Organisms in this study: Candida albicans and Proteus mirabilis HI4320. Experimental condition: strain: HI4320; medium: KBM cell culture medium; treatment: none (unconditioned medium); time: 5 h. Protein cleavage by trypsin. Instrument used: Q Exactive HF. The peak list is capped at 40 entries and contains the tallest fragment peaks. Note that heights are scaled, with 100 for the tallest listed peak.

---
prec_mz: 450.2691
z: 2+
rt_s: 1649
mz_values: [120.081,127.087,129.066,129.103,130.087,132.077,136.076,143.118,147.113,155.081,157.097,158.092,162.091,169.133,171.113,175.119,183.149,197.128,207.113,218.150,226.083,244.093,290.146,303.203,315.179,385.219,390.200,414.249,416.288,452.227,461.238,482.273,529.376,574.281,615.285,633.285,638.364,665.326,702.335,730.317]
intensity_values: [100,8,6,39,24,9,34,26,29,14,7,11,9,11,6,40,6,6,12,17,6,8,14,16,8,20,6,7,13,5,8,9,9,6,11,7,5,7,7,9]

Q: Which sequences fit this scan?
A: NQQLLGVK
Confidence in the match: very high, 99%

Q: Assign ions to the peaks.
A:
m/z 129.10: y1-H2O
m/z 147.11: y1
m/z 130.09: y1-NH3
m/z 303.20: y3
m/z 416.29: y4
m/z 529.38: y5
m/z 226.08: b2-NH3

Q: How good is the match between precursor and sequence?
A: Calculated m/z: 450.2691; error: 0.0 ppm.

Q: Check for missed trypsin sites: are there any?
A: The peptide contains none.

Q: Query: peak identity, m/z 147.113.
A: At m/z 147.113: y1, corresponding to the last residue (K), charge 1+.

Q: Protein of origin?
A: ATP-binding protein (PMI1372, B4EWK2, Proteus mirabilis), residues 60 to 67.